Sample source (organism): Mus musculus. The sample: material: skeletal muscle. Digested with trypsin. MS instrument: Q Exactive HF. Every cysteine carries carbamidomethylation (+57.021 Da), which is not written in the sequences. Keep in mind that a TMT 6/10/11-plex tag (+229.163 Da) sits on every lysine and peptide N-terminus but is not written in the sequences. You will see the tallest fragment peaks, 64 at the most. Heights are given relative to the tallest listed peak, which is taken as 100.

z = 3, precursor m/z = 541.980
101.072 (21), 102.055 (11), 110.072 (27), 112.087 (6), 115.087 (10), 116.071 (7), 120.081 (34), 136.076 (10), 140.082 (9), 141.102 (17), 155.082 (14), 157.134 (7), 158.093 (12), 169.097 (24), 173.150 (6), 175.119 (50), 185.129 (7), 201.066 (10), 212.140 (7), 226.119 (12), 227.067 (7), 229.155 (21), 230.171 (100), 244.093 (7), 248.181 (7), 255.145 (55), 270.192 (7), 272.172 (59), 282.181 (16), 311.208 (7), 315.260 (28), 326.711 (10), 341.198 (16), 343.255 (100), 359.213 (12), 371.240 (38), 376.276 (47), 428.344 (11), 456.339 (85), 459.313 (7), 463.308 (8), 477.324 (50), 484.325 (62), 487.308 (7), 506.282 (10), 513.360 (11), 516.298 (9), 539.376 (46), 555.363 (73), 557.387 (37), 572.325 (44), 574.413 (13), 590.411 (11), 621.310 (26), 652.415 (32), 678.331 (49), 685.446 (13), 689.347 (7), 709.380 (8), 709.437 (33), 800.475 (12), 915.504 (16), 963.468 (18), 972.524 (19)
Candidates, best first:
1. LLTQDDGPALVPR, 99%
Formula: C69[13C]4H123N18[15N]O22
Calculated mass: 1622.9195 Da
Intensity explained: 66%
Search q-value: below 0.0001
Protein: Iron-sulfur cluster assembly factor IBA57, mitochondrial (Iba57, Q8CAK1)
Residues: 199-211
Species: Mus musculus
Observed mass: 1622.918 Da
Residues the ladder does not order: none
Assigned peaks:
Q immonium	101.072
R-NH3 immonium	112.087
internal-PA-CO	141.102
internal-GP	155.082
internal-AL-CO	157.134
y1-NH3	158.093
internal-PA	169.097
y1	175.119
internal-AL	185.129
internal-GPA	226.119
whole tag	230.171
internal-QD	244.093
y2-NH3	255.145
y2	272.172
internal-PAL	282.181
a1	315.260
y6^2+	326.711
b1	343.255
y3	371.240
a2	428.344
b2	456.339
y4	484.325
b3-H2O	539.376
y5	555.363
b3	557.387
y6	652.415
b4	685.446
y7	709.437
b5	800.475
b6	915.504
b7	972.524